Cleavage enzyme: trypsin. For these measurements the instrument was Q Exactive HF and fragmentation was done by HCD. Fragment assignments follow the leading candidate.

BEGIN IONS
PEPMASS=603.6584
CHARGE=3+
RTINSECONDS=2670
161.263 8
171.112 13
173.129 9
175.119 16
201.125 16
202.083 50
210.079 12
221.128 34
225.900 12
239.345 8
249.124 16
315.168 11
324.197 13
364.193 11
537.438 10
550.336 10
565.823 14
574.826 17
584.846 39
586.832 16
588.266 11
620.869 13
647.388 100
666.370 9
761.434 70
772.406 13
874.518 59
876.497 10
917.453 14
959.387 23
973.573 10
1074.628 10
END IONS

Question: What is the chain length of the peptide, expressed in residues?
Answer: Residues: 16.

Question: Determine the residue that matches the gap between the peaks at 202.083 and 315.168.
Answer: The observed gap, 113.085, agrees with the residue mass of leucine or isoleucine (L/I), 113.084.

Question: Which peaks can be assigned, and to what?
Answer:
* 175.119 = y1
* 550.336 = y4
* 647.388 = y5
* 324.197 = y5(2+)
* 761.434 = y6
* 874.518 = y7
* 973.573 = y8
* 1074.628 = y9
* 202.083 = b2
* 315.168 = b3
* 588.266 = b6
* 917.453 = b9-H2O
* 173.129 = int. LS-CO
* 201.125 = int. LS
* 221.128 = int. FT-CO
* 249.124 = int. FT

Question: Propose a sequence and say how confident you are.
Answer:
1) SNLSGEFTVINPYLVR	0.99

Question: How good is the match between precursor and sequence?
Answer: Calculated m/z: 603.6562; error: +3.6 ppm.

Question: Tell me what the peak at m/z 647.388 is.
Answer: m/z 647.388 is assigned as y5, that is, the last 5 residues (PYLVR), charge 1+.